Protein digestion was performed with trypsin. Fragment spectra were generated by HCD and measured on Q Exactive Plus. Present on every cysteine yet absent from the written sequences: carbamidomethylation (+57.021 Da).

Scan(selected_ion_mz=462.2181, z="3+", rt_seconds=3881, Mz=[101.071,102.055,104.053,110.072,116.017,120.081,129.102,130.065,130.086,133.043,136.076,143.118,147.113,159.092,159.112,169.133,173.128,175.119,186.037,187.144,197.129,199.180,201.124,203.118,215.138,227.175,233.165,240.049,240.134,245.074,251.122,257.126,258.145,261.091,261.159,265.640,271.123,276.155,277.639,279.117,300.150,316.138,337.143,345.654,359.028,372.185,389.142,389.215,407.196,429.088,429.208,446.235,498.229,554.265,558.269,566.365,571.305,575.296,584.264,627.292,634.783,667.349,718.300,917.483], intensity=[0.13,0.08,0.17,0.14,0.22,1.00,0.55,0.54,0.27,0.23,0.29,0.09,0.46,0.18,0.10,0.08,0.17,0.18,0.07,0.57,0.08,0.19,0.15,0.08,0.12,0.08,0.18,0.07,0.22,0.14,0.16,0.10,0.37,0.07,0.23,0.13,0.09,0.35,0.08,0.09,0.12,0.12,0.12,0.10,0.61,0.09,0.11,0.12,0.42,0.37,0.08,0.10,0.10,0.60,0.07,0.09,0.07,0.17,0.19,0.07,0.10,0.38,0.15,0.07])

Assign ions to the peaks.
[(102.055, "immonium E"), (104.053, "immonium M"), (120.081, "immonium F"), (129.102, "y1-H2O+"), (130.086, "y1-NH3+"), (133.043, "immonium C(cam)"), (147.113, "y1+"), (159.092, "immonium W"), (240.134, "b2-H2O+"), (258.145, "b2+"), (271.123, "b4-NH3++"), (276.155, "y2+"), (277.639, "y4++"), (372.185, "b3+"), (407.196, "y3+"), (498.229, "y7-H2O++"), (554.265, "y4+"), (558.269, "b4+"), (667.349, "y5+"), (718.300, "b5+")]

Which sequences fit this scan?
KENWCLFMEK
Chance of being right: 99%

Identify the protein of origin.
Giardin subunit alpha-2 (P19389, Giardia intestinalis), residues 133 to 142; number of other genes with the same peptide: 2.